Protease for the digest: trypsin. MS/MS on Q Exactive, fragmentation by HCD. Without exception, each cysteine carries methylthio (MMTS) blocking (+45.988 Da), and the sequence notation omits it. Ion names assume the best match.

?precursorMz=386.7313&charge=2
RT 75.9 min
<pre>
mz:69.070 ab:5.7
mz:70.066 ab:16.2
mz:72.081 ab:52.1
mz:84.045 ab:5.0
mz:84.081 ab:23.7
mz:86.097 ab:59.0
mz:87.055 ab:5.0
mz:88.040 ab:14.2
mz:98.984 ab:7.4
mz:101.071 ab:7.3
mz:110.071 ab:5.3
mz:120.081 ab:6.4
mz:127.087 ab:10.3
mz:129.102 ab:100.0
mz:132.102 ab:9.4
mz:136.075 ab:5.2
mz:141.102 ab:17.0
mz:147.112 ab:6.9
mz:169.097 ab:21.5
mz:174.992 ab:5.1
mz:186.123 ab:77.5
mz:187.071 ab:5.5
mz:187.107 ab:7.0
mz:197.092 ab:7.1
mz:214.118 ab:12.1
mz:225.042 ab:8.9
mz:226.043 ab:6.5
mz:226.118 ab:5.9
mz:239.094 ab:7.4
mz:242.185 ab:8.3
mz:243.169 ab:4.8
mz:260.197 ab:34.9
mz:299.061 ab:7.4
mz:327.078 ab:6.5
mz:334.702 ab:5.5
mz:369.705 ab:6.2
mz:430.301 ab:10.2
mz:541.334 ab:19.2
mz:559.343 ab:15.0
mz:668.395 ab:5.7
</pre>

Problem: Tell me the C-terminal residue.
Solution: The residue is leucine or isoleucine (L/I).

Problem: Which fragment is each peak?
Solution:
mz,ion
72.081,imm. V
84.045,imm. E-18
84.081,imm. K-17
86.097,imm. L/I
87.055,a1
132.102,y1
186.123,a2
187.071,internal EG
197.092,b2-17
214.118,b2
242.185,y2-18
243.169,y2-17
260.197,y2
430.301,y4
541.334,y5-18
559.343,y5

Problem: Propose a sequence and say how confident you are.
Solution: NVEGLKL (0.98)

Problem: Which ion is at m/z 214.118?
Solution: That peak, m/z 214.118, is b2: the first 2 residues (NV), charge 1+.